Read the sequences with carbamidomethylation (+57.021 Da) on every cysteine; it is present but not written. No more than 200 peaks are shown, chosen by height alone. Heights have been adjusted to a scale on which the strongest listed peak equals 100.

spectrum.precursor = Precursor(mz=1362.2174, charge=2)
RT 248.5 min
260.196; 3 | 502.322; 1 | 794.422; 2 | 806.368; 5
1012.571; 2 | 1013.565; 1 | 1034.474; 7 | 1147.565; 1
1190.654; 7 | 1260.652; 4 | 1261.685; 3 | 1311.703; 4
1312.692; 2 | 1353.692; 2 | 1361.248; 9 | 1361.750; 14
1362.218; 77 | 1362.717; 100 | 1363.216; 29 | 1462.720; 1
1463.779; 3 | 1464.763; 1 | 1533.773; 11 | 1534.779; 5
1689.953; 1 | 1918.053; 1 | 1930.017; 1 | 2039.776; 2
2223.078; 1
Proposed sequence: LEREYDLDLITTAPSVIYELELK
Match probability: 45%
Close rivals: LEREYDLDLITTAPSVIYEIELK, probability 45%
Ion assignments for the leading candidate: y2 = 260.196; y4 = 502.322; y6 = 794.422; y10 = 1190.654; y11 = 1261.685; y13 = 1463.779; y15 = 1689.953; y17 = 1918.053; b6 = 806.368; b8 = 1034.474; b9 = 1147.565; b10 = 1260.652; b12 = 1462.720; b13 = 1533.773; b17 = 1930.017; precursor-NH3++ = 1353.692; precursor++ = 1362.218; precursor++ isotope = 1362.717; precursor++ 2nd isotope = 1363.216; b13 isotope = 1534.779

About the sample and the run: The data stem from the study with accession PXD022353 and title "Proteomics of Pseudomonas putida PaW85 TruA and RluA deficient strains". The material is from Pseudomonas putida KT2440. Conditions of this sample: strain: PaW85 (KT2440 isogenic); material: whole cells; genotype: wild type; medium: M9 glucose + casamino acids; time: mid-log phase. Enzyme: trypsin. The peptides were measured on LTQ Orbitrap XL.